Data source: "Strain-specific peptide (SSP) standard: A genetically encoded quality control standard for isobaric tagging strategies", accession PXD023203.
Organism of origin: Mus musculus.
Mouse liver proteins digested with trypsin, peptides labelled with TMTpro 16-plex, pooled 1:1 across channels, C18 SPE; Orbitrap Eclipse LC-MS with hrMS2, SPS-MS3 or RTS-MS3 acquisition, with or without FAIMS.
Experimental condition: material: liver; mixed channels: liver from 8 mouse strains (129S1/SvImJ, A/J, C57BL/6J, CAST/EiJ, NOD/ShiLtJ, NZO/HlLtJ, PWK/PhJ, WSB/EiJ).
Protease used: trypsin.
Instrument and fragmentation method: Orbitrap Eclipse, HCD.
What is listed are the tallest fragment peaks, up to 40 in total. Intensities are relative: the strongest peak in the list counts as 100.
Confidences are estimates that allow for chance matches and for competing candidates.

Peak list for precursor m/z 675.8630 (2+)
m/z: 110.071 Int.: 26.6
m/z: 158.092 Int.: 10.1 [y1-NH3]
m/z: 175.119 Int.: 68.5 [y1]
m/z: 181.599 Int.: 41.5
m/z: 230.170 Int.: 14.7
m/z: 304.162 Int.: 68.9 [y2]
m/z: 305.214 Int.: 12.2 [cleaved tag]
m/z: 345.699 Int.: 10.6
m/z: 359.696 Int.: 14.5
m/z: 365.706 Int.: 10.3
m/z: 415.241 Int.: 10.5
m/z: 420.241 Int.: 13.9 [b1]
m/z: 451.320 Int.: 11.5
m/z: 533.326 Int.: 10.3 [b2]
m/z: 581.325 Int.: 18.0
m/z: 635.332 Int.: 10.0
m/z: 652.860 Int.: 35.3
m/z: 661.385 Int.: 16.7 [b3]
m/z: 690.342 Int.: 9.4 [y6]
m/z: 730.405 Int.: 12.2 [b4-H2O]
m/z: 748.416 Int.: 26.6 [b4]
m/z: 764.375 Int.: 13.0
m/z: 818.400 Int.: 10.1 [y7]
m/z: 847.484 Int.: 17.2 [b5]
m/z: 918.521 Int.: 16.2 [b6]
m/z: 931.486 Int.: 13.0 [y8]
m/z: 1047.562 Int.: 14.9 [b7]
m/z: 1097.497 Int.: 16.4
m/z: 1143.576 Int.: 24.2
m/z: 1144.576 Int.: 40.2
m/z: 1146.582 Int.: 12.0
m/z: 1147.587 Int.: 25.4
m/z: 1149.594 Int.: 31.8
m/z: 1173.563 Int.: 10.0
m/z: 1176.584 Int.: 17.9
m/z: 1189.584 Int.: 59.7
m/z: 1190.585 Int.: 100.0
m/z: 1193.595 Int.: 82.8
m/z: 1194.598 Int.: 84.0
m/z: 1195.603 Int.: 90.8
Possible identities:
1. [TMTpro]-S[Formyl]LQSVAEER: strong, 90%
Bond coverage: 8 of 8 | Taxon: Mus musculus | Residues whose order the peaks leave open: none